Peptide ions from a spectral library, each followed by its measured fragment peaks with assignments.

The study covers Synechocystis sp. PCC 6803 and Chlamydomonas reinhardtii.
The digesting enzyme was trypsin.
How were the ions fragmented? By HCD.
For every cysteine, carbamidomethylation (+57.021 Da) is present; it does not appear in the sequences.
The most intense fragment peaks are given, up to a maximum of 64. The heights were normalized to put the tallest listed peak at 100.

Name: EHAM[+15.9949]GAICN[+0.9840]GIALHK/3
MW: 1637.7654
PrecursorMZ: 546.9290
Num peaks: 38
133.043 44 immonium C(cam)
147.113 9 y1
158.852 8
162.191 7
226.275 100
266.161 13 y2-H2O
267.108 10 b2
275.124 8
284.171 27 y2
293.126 25
318.480 7
338.145 11 b3
339.589 8
343.514 7
418.176 7
441.156 8
448.725 8
468.292 14 y4
497.027 7
524.196 8 b5-H2O
542.200 15 b5
549.239 13 b6-CH4SO
567.237 8
585.244 13 a6
595.227 15 b6-H2O
607.317 9
613.238 60 b6
638.396 23 y6
662.323 10 b7-CH4SO
698.332 9 a7
726.324 33 b7
740.398 7
753.425 42 y7
896.426 11 y8-NH3
913.457 36 y8
914.449 16
1131.059 8
1154.619 7
Estimated probability: 99%

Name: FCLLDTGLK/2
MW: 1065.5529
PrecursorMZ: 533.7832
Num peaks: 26
120.081 100 immonium F
129.102 6 y1-H2O
133.043 4 immonium C(cam)
147.112 8 y1
165.094 6
165.102 61
170.042 3
191.117 8
226.271 54
226.286 6
226.747 4
246.127 10
260.197 5 y2
272.159 4 TGL internal
280.111 8 a2
283.696 4
291.079 11
308.105 28 b2
317.218 11 y3
387.187 4 LDTG internal
418.264 31 y4
468.107 3
500.272 6
646.375 40 y6
759.459 67 y7
919.490 28 y8
Estimated probability: 99%